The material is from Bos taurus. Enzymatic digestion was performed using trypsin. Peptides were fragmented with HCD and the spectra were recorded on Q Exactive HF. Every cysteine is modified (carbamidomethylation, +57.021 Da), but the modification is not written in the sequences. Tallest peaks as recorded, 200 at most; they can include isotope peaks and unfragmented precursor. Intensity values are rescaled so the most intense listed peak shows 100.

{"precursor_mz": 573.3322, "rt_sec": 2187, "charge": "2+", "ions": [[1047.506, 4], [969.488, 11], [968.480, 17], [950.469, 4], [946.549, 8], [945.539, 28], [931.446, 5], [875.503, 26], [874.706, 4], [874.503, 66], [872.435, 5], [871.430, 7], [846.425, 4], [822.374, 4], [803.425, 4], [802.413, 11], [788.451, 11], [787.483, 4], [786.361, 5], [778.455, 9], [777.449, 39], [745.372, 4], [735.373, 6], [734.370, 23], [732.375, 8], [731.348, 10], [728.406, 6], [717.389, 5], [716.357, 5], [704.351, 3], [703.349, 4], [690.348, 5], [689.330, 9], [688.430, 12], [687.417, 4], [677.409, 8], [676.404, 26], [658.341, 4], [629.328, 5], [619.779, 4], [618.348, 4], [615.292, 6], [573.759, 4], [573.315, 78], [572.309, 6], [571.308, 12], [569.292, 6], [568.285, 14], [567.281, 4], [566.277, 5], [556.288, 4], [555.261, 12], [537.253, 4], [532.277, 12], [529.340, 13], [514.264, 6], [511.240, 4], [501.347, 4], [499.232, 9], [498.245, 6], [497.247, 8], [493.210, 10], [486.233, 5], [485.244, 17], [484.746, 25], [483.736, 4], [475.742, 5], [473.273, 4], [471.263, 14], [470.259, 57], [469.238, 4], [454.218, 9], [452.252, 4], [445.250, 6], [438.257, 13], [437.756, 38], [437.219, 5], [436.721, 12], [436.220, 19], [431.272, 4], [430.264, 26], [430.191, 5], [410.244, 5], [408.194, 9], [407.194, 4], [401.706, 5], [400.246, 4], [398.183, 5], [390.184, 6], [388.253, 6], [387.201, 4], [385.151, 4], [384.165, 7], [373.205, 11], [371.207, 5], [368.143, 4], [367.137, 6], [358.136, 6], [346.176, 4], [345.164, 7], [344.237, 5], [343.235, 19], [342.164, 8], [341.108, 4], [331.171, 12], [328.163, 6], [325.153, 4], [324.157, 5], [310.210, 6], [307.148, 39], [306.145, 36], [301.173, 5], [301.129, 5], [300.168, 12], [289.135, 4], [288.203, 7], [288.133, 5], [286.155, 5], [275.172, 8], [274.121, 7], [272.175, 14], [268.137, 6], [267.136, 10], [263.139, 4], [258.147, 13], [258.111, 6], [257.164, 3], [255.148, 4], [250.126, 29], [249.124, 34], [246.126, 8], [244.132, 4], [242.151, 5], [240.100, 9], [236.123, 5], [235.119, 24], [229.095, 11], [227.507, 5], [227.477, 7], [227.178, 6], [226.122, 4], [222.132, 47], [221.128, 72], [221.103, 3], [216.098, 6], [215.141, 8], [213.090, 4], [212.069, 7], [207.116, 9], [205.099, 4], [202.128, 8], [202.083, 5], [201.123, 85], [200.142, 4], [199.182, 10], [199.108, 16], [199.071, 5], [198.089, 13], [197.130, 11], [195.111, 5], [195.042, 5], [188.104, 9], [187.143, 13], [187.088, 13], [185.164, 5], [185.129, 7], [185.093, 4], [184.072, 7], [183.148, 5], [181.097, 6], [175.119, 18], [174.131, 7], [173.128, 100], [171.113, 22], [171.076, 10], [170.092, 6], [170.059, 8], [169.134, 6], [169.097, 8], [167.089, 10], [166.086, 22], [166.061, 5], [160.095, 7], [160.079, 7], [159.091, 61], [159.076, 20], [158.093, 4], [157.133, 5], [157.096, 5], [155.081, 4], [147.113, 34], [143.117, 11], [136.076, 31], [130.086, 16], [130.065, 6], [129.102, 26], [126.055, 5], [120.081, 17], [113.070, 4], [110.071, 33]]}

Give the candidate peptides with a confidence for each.
SLAPTFVSPVK
Chance of being right: 99%

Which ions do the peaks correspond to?
147.113 y1+ +K; 343.235 y3+ +PV; 430.264 y4+ +S; 529.340 y5+ +V; 676.404 y6+ +F; 777.449 y7+ +T; 874.503 y8+ +P; 437.756 y8++; 945.539 y9+ +A; 473.273 y9++; 201.123 b2+ +SL; 470.259 b5+ +APT; 129.102 y1-H2O+; 130.086 y1-NH3+; 452.252 b5-H2O+; 173.128 a2+; 328.163 internal PTF-H2O; 346.176 internal PTF; 532.277 internal PTFVS; 629.328 internal PTFVSP; 120.081 immonium F; 174.131 a2+ 13C; 202.128 b2+ 13C; 344.237 y3+ 13C; 438.257 y8++ 13C; 471.263 b5+ 13C; 677.409 y6+ 13C; 778.455 y7+ 13C; 875.503 y8+ 13C; 946.549 y9+ 13C

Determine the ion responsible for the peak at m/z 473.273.
Assignment for m/z 473.273: y9++, i.e. the last 9 residues (APTFVSPVK), charge 2+.

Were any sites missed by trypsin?
None.

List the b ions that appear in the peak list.
b2 and b5.

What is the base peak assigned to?
Ion a2+ is the peak at m/z 173.128: the first 2 residues (SL), charge 1+, minus CO.